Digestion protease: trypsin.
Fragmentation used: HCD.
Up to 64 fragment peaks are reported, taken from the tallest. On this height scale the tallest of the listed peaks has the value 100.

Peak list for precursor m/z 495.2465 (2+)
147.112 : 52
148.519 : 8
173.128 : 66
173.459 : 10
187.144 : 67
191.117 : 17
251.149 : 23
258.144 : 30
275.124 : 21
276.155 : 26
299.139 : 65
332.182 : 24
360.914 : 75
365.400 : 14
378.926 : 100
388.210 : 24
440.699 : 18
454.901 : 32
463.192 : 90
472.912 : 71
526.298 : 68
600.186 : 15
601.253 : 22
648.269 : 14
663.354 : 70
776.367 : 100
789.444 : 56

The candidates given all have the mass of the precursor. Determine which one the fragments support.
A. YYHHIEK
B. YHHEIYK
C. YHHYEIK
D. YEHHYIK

A, that is, YYHHIEK. Number of matched b and y ions: 6 for A, 1 for B, 2 for C and 1 for D.

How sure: 0.99
Peak annotations: 147.11 -> y1, 276.16 -> y2, 526.30 -> y4, 663.35 -> y5, 332.18 -> y5^2+, 601.25 -> b4, 258.14 -> y2-18, 299.14 -> a2, 388.21 -> int(HHI)